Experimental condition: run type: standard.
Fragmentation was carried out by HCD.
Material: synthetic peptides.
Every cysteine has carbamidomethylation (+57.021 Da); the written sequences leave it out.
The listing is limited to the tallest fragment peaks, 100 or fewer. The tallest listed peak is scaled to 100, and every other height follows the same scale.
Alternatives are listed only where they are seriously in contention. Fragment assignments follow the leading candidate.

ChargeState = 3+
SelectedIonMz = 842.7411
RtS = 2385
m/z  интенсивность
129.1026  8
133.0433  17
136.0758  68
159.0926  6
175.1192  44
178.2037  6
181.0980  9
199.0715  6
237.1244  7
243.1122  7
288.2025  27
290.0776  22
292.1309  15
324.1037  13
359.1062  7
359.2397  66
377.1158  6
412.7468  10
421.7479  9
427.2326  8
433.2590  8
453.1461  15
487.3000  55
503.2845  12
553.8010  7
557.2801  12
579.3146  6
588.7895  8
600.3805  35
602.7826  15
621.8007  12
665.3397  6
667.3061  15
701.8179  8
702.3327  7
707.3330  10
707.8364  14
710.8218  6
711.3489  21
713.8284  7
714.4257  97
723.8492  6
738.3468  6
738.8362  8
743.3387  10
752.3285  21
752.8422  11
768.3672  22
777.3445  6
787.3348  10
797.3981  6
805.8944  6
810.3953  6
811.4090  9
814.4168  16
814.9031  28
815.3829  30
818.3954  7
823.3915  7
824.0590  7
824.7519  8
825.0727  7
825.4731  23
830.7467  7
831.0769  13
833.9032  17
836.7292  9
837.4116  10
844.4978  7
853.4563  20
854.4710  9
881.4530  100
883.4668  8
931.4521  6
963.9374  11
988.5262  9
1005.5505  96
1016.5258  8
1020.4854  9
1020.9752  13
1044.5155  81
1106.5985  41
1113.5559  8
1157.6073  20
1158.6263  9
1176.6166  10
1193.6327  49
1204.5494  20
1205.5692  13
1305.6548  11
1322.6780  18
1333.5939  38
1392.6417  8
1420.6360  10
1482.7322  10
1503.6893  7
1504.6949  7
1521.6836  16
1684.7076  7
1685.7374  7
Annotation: 881.4530 [b(7)], 714.4257 [y(6)], 1005.5505 [y(8)], 1044.5155 [b(8)], 136.0758 [Imm-Y], 359.2397 [y(3)], 487.3000 [y(4)], 1193.6327 [y(10)], 175.1192 [y(1)], 1106.5985 [y(9)], 1333.5939 [b(10)], 600.3805 [y(5)], 288.2025 [y(2)], 825.4731 [y(7)-NH3], 768.3672 [b(6)], 711.3489 [b(5)], 752.3285 [b(12)-H2O++], 853.4563 [a(7)], 1204.5494 [b(9)], 1322.6780 [y(11)], 133.0433 [Imm-C(cam)], 1521.6836 [b(12)], 453.1461 [int YCE], 292.1309 [int YQ], 602.7826 [b(9)++], 667.3061 [b(10)++], 324.1037 [int YC], 503.2845 [y(8)++], 963.9374 [b(15)++], 1305.6548 [y(11)-NH3], 1420.6360 [b(11)], 1176.6166 [y(10)-NH3], 988.5262 [y(8)-NH3], 836.7292 [precursor-H2O+++], 421.7479 [y(7)++], 1016.5258 [a(8)], 433.2590 [b(3)], 701.8179 [b(11)-H2O++], 427.2326 [int NLQA], 823.3915 [y(13)++], 1684.7076 [b(13)], 359.1062 [int CES-H2O], 553.8010 [y(9)++], 710.8218 [b(11)++], 377.1158 [int CES]
Possible peptides:
1. IYRYDGIYCESTYQNLQALR - 99%
Elemental formula: C112H168N30O35S | Calculated mass: 2525.2009 Da | Error: +0.2 ppm | Intensity explained: 69% | Bonds covered: 16 of 19 | Measured neutral mass: 2525.201 Da | Order not shown by the fragments: I1-R3, Y4-D5